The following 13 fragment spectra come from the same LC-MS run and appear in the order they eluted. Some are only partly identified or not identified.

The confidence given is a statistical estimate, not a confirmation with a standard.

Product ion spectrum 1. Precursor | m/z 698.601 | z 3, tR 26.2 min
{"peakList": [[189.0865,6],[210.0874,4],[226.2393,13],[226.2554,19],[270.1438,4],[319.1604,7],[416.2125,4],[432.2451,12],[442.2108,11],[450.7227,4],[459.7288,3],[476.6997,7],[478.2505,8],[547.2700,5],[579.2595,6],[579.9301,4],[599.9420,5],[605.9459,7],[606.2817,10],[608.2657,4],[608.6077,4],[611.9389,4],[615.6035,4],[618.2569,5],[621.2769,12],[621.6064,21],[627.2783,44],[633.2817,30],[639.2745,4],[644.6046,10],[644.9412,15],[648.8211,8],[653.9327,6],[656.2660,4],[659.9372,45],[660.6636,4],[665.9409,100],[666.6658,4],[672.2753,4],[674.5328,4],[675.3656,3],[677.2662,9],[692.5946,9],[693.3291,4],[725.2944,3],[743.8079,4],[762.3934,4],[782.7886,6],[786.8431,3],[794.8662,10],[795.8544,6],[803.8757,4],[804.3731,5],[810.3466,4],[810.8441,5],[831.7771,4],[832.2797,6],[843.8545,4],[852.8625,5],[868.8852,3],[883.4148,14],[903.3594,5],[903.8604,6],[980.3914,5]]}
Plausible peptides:
1) GSM[Oxidation]NSDRS[Phospho]FSS[Phospho]SKDIGDK [45%]
2) GSM[Oxidation]NS[Phospho]DRSFSS[Phospho]SKDIGDK [30%]
3) GSM[Oxidation]NSDRS[Phospho]FS[Phospho]SSKDIGDK [5%]
These differ only in where the modification sits.
Measured neutral mass: 2092.781 Da
Fragment annotation, assuming the first: 319.1604: y3; 432.2451: y4; 547.2700: y5; 675.3656: y6; 762.3934: y7; 743.8079: y12^2; 831.7771: b14^2; 416.2125: y8-98^2; 459.7288: y9-98^2; 852.8625: y15-98^2; 980.3914: b9-98; 782.7886: b14-98^2; 665.9409: p-98^3; 677.2662: p-64^3; 692.5946: p-18^3; 832.2797: b14^2 13C

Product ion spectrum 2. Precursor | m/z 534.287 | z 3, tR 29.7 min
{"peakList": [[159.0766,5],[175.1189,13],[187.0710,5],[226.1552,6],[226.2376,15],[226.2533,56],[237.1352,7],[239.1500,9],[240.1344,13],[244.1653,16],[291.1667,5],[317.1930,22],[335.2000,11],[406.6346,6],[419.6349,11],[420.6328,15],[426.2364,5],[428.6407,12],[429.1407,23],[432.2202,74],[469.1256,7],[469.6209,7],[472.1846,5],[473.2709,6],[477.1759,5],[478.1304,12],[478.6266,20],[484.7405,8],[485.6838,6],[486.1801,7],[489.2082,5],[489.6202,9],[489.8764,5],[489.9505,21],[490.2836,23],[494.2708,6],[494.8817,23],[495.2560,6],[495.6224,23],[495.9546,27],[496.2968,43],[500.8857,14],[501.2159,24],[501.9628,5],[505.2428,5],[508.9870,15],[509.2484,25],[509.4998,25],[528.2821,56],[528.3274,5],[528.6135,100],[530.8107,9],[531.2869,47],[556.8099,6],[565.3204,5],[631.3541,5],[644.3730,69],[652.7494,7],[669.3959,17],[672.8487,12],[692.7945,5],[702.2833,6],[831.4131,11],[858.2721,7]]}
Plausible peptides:
1) QKVSS[Phospho]PPKPVSAAPK [90%]
Molecular formula: C68H118N19O23P; Measured neutral mass: 1599.839 Da
Fragment annotation: 244.1653: y2; 473.2709: y5; 669.3959: y7; 335.2000: y7^2; 496.2968: y10^2; 672.8487: y13^2; 226.1552: y2-18; 530.8107: y11-98^2; 239.1500: b2-18; 240.1344: b2-17; 426.2364: b4-17; 528.2821: p-18^3; 528.6135: p-17^3

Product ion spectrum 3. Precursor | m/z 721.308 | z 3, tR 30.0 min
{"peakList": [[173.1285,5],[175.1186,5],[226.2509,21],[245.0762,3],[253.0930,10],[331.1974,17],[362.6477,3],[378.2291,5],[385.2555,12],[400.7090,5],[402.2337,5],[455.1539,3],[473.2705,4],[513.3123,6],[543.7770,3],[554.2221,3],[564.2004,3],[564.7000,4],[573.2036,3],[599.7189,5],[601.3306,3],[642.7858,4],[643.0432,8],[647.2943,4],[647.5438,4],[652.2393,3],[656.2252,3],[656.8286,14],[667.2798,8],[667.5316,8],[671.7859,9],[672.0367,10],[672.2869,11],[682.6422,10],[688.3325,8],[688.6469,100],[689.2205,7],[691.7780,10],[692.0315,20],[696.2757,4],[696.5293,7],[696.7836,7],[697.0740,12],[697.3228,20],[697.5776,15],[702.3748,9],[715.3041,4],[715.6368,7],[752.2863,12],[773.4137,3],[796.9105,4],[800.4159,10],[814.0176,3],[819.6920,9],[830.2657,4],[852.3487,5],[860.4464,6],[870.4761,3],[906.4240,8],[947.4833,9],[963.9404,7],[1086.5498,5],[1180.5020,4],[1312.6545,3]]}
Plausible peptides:
1) HDSDVS[Phospho]EPESEDNKQPLR [98%]
Molecular formula: C84H133N26O39P; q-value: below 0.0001; Measured neutral mass: 2160.902 Da
Fragment annotation: 175.1186: y1; 385.2555: y3; 513.3123: y4; 378.2291: y6^2; 870.4761: y7; 1086.5498: y9; 543.7770: y9^2; 1312.6545: y11; 656.8286: y11^2; 253.0930: b2; 455.1539: b4; 554.2221: b5; 906.4240: y16-98^2; 963.9404: y17-98^2; 752.2863: b7-98; 688.6469: p-98^3; 715.3041: p-18^3; 715.6368: p-17^3

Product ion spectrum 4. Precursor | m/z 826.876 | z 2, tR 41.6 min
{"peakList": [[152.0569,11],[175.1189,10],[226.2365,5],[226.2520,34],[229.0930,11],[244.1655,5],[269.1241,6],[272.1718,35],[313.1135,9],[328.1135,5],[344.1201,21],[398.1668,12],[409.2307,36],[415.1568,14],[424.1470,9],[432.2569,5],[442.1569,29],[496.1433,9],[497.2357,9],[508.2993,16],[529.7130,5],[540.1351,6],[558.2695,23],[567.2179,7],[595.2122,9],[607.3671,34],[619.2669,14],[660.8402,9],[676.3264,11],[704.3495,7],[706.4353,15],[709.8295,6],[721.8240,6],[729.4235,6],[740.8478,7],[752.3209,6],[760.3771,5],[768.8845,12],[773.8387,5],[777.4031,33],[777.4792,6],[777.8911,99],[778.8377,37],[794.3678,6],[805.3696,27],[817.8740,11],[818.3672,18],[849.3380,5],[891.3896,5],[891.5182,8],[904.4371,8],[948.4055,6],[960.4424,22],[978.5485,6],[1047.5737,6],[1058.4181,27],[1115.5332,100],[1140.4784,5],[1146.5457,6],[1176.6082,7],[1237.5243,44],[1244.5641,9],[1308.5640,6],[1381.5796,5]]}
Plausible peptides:
1) FSGSES[Phospho]SNAVVVHPR [80%]
2) FSGS[Phospho]ESSNAVVVHPR [15%]
These differ only in where the modification sits.
Measured neutral mass: 1651.737 Da
Fragment annotation, assuming the first: 175.1189: y1; 272.1718: y2; 409.2307: y3; 508.2993: y4; 607.3671: y5; 706.4353: y6; 777.4792: y7; 891.5182: y8; 978.5485: y9; 709.8295: y13^2; 1381.5796: b13; 1047.5737: y10-98; 1176.6082: y11-98; 660.8402: y13-98^2; 704.3495: y14-98^2; 849.3380: b9-98; 948.4055: b10-98; 1146.5457: b12-98; 777.8911: p-98^2; 817.8740: p-18^2; 818.3672: p-17^2

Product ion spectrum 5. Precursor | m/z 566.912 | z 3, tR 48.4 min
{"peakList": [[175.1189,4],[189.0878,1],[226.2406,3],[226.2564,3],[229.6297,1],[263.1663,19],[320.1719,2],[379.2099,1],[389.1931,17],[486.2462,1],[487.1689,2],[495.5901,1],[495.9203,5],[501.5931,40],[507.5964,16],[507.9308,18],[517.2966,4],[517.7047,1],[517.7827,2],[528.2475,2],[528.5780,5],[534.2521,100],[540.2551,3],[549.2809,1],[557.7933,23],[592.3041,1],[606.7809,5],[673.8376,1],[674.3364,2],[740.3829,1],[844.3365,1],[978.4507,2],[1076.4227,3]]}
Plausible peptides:
1) RYS[Phospho]PPYYS[Phospho]PPRR [99%]
Molecular formula: C71H105N21O24P2; Measured neutral mass: 1697.714 Da
Fragment annotation: 175.1189: y1; 263.1663: y4^2; 606.7809: y9^2; 320.1719: b2; 487.1689: b3; 844.3365: b6; 379.2099: y6-98^2; 557.7933: y9-98^2; 389.1931: b3-98; 486.2462: b4-98; 1076.4227: b8-98; 534.2521: p-98^3

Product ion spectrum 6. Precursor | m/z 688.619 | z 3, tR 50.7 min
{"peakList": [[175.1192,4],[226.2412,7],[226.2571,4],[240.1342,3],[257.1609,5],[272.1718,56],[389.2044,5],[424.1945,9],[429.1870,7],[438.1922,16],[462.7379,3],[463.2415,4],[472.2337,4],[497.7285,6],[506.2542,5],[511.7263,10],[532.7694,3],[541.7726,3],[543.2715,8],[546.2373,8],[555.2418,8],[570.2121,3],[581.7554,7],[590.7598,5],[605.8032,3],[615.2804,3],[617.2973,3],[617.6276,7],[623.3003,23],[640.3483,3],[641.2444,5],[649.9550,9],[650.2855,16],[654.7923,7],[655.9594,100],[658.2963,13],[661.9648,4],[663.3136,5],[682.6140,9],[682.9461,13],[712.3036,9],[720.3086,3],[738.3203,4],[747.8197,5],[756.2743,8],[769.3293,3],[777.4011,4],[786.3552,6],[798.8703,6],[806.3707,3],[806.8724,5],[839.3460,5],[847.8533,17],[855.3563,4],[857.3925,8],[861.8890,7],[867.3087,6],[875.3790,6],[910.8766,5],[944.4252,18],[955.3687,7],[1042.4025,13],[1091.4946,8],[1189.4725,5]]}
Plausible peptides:
1) KQS[Phospho]NLSHFSAQDAMS[Phospho]PR [75%]
2) KQSNLS[Phospho]HFSAQDAMS[Phospho]PR [20%]
These differ only in where the modification sits.
Measured neutral mass: 2062.835 Da
Fragment annotation, assuming the first: 175.1192: y1; 272.1718: y2; 570.2121: y4; 641.2444: y5; 756.2743: y6; 955.3687: y8; 1042.4025: y9; 1189.4725: y10; 257.1609: b2; 738.3203: b6; 875.3790: b7; 438.1922: b7^2; 511.7263: b8^2; 555.2418: b9^2; 590.7598: b10^2; 654.7923: b11^2; 712.3036: b12^2; 747.8197: b13^2; 472.2337: y4-98; 543.2715: y5-98; 658.2963: y6-98; 786.3552: y7-98; 867.3087: y7-17; 857.3925: y8-98; 944.4252: y9-98; 1091.4946: y10-98; 855.3563: y15-98^2; 240.1342: b2-17; 720.3086: b6-18; 777.4011: b7-98; 389.2044: b7-98^2; 429.1870: b7-18^2; 462.7379: b8-98^2; 506.2542: b9-98^2; 546.2373: b9-18^2; 541.7726: b10-98^2; 581.7554: b10-18^2; 605.8032: b11-98^2; 663.3136: b12-98^2; 847.8533: b15-98^2; 655.9594: p-98^3; 682.6140: p-18^3; 682.9461: p-17^3

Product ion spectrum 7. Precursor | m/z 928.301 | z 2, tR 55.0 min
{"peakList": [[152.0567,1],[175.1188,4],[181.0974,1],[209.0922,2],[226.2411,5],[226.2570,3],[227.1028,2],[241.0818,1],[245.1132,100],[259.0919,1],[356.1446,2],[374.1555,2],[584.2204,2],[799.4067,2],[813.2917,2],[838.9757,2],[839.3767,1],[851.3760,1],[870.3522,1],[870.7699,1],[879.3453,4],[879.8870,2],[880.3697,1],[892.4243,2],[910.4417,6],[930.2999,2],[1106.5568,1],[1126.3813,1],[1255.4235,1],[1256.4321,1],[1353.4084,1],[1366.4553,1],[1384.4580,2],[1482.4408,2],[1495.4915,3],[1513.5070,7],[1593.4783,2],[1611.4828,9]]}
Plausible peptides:
1) MASM[Oxidation]FGGDT[Phospho]DDEEEPE [50%]
2) M[Oxidation]ASMFGGDT[Phospho]DDEEEPE [40%]
These differ only in where the modification sits.
Measured neutral mass: 1854.587 Da
Fragment annotation, assuming the first: 245.1132: y2; 374.1555: y3; 584.2204: b5; 813.2917: b8; 1353.4084: b12; 1482.4408: b13; 1611.4828: b14; 227.1028: y2-18; 356.1446: y3-18; 930.2999: b9-64; 1126.3813: b11-98; 1255.4235: b12-98; 1384.4580: b13-98; 1513.5070: b14-98; 1593.4783: b14-18; 241.0818: internal EE-18; 259.0919: internal EE; 1256.4321: b12-98 13C

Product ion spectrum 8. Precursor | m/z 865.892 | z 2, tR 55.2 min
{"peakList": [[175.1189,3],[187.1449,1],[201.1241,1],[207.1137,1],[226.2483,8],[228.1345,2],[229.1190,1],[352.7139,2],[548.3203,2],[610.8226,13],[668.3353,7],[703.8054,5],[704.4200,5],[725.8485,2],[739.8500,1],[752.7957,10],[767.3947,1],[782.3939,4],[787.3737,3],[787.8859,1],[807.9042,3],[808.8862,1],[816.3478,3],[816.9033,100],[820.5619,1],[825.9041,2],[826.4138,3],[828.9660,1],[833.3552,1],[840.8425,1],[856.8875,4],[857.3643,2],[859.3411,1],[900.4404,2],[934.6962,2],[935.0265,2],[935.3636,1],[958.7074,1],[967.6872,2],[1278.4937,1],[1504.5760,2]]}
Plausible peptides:
1) S[Phospho]LDDGGSTVDRPYLR [95%]
Molecular formula: C69H112N21O29P; Measured neutral mass: 1729.769 Da
Fragment annotation: 175.1189: y1; 548.3203: y4; 704.4200: y5; 610.8226: y11^2; 668.3353: y12^2; 725.8485: y13^2; 782.3939: y14^2; 816.9033: p-98^2; 856.8875: p-18^2; 201.1241: internal TV; 229.1190: internal LD

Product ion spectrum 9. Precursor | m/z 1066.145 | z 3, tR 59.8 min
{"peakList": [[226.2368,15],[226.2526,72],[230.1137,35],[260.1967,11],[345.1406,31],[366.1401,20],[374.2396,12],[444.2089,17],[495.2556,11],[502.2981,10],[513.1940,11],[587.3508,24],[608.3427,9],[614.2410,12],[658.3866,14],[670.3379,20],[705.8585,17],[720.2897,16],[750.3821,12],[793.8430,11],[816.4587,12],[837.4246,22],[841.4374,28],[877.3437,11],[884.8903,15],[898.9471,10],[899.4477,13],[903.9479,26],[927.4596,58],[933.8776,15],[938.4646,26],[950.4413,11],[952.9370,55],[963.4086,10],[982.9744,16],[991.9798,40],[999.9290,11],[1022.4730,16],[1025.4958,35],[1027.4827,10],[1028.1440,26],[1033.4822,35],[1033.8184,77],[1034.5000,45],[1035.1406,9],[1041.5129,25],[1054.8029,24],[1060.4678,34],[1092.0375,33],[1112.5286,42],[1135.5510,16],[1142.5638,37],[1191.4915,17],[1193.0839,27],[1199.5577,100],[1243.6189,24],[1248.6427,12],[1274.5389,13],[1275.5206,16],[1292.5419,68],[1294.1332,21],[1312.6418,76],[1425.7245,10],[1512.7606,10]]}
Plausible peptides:
1) TQDVEM[Oxidation]KDNNTPS[Phospho]QSIISSSTSTM[Oxidation]QNLK [95%]
Molecular formula: C124H211N36O56PS2; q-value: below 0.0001; Measured neutral mass: 3195.413 Da
Fragment annotation: 260.1967: y2; 374.2396: y3; 502.2981: y4; 750.3821: y6; 938.4646: y8; 1025.4958: y9; 1112.5286: y10; 1199.5577: y11; 1312.6418: y12; 1425.7245: y13; 1512.7606: y14; 952.9370: y17^2; 230.1137: b2; 345.1406: b3; 444.2089: b4; 720.2897: b6; 963.4086: b8; 1191.4915: b10; 1292.5419: b11; 1274.5389: b23^2; 1248.6427: y12-64; 903.9479: y17-98^2; 1275.5206: b11-17; 793.8430: b14-98^2; 877.3437: b15-18^2; 933.8776: b16-18^2; 950.4413: b17-98^2; 1033.4822: p-98^3; 1033.8184: p-98^3 13C

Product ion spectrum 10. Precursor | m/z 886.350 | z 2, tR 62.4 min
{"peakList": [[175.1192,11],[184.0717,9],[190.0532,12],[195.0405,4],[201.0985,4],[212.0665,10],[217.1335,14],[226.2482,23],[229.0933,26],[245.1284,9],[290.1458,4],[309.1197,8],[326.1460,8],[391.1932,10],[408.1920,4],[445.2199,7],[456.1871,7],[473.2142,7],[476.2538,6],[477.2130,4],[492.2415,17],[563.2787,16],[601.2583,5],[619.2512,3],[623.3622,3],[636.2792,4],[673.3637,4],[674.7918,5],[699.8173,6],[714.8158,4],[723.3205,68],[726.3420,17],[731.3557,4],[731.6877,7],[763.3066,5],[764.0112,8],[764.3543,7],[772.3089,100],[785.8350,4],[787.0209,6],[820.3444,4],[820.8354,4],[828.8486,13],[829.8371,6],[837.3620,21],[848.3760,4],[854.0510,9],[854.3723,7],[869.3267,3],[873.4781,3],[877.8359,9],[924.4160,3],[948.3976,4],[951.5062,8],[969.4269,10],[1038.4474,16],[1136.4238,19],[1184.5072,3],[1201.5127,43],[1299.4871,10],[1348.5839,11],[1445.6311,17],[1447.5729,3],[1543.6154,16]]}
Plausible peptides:
1) NNPFYS[Phospho]NEYATTDR [99%]
Molecular formula: C73H103N20O30P; Measured neutral mass: 1770.685 Da
Fragment annotation: 175.1192: y1; 290.1458: y2; 391.1932: y3; 492.2415: y4; 563.2787: y5; 726.3420: y6; 969.4269: y8; 1136.4238: y9; 1299.4871: y10; 1543.6154: y12; 772.3089: y12^2; 229.0933: b2; 326.1460: b3; 473.2142: b4; 636.2792: b5; 1038.4474: y9-98; 1201.5127: y10-98; 601.2583: y10-98^2; 1348.5839: y11-98; 674.7918: y11-98^2; 1445.6311: y12-98; 723.3205: y12-98^2; 763.3066: y12-18^2; 212.0665: b2-17; 309.1197: b3-17; 456.1871: b4-17; 619.2512: b5-17; 201.0985: a2; 445.2199: a4; 837.3620: p-98^2; 877.8359: p-17^2; 217.1335: internal PF-28; 245.1284: internal PF; 408.1920: internal PFY

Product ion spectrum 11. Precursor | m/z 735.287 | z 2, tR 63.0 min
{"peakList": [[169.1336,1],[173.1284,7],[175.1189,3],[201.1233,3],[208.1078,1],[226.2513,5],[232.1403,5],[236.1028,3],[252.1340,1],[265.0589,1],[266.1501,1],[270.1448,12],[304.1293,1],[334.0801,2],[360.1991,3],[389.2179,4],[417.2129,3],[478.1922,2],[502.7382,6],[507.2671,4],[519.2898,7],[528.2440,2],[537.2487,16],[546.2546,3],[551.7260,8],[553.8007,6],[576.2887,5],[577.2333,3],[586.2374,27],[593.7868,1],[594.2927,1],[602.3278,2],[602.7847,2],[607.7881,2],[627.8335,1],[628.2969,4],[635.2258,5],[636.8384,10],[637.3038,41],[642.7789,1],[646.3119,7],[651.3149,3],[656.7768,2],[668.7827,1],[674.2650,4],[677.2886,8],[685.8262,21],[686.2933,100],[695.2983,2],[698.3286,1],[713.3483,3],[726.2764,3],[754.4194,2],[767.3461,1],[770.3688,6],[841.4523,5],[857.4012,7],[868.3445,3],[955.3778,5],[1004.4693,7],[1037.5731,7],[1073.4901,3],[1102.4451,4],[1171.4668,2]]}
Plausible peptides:
1) SLS[Phospho]FSGHS[Phospho]FQGR [99%]
Molecular formula: C57H86N18O24P2; Measured neutral mass: 1468.559 Da
Fragment annotation: 175.1189: y1; 232.1403: y2; 360.1991: y3; 507.2671: y4; 674.2650: y5; 868.3445: y7; 955.3778: y8; 478.1922: y8^2; 1102.4451: y9; 551.7260: y9^2; 635.2258: y10^2; 201.1233: b2; 576.2887: y5-98; 713.3483: y6-98; 770.3688: y7-98; 857.4012: y8-98; 1004.4693: y9-98; 502.7382: y9-98^2; 1171.4668: y10-98; 586.2374: y10-98^2; 642.7789: y11-98^2; 270.1448: b3-98; 417.2129: b4-98; 698.3286: b7-98; 173.1284: a2; 686.2933: p-98^2; 726.2764: p-18^2

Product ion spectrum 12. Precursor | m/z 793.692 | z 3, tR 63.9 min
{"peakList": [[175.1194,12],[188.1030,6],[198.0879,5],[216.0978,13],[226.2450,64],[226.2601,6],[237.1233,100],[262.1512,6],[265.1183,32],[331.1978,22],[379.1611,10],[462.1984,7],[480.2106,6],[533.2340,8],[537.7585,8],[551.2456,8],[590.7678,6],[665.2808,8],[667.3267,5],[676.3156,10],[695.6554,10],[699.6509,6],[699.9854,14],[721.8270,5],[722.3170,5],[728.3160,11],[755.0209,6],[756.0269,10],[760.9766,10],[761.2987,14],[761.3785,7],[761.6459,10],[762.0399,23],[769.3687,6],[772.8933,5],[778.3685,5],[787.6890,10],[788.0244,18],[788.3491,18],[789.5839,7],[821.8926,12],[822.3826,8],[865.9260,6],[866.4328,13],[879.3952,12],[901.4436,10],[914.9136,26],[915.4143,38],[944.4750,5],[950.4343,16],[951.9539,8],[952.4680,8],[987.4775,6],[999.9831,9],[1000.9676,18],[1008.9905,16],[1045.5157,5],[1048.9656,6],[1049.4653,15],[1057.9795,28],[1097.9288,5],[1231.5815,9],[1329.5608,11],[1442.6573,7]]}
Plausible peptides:
1) TYNTAADSLLGETS[Phospho]AKSEEPSK [90%]
2) TYNTAADSLLGET[Phospho]SAKSEEPSK [5%]
These differ only in where the modification sits.
Molecular formula: C96H156N25O43P; Protein match: Probable nucleolar protein 5-2 (NOP5-2, Q9MAB3); Measured neutral mass: 2378.054 Da
Fragment annotation, assuming the first: 331.1978: y3; 676.3156: y6; 1329.5608: y12; 665.2808: y12^2; 1442.6573: y13; 721.8270: y13^2; 778.3685: y14^2; 821.8926: y15^2; 879.3952: y16^2; 914.9136: y17^2; 950.4343: y18^2; 1000.9676: y19^2; 1057.9795: y20^2; 265.1183: b2; 379.1611: b3; 480.2106: b4; 551.2456: b5; 944.4750: y9-98; 1045.5157: y10-98; 1231.5815: y12-98; 769.3687: y14-18^2; 772.8933: y15-98^2; 865.9260: y17-98^2; 901.4436: y18-98^2; 1008.9905: y20-98^2; 1048.9656: y20-18^2; 1049.4653: y20-17^2; 462.1984: b4-18; 533.2340: b5-18; 237.1233: a2; 787.6890: p-18^3; 788.0244: p-17^3; 188.1030: internal NT-28; 198.0879: internal NT-18; 216.0978: internal NT; 866.4328: y17-98^2 13C; 915.4143: y17^2 13C

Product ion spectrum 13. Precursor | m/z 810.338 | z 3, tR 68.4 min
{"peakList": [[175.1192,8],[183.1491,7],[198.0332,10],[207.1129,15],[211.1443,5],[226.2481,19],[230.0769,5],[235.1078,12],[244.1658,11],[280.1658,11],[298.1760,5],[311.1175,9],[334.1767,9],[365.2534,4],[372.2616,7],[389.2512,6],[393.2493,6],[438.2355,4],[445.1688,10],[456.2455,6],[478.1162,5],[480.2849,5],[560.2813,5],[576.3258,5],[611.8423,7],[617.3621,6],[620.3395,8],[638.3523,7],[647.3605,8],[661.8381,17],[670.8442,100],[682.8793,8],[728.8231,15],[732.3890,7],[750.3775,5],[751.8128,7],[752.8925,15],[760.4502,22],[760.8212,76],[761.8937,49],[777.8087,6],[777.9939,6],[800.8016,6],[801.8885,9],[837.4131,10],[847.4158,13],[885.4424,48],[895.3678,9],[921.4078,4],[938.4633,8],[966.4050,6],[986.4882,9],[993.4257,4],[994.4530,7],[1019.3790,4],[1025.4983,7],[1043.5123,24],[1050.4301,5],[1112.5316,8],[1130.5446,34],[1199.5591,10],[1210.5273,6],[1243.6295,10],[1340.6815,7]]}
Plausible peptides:
1) DNNTPS[Phospho]QS[Phospho]IISSSTSTM[Oxidation]QNLK [60%]
2) DNNT[Phospho]PSQS[Phospho]IISSSTSTM[Oxidation]QNLK [10%]
3) DNNT[Phospho]PS[Phospho]QSIISSSTSTM[Oxidation]QNLK [5%]
These differ only in where the modification sits.
Measured neutral mass: 2427.992 Da
Fragment annotation, assuming the first: 750.3775: y6; 837.4131: y7; 938.4633: y8; 1025.4983: y9; 1112.5316: y10; 1199.5591: y11; 230.0769: b2; 445.1688: b4; 994.4530: y18-98^2; 1019.3790: b9-98

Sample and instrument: The sample under study is from Arabidopsis thaliana. Recorded for this sample: strain: Col-0; genotype: wild type; material: root; treatment: abscisic acid (ABA); dose: 50 µM; time: 0 min; extract: phosphopeptide enrichment (HAMMOC). The digesting enzyme was trypsin. Spectra from Q Exactive, fragmentation method HCD.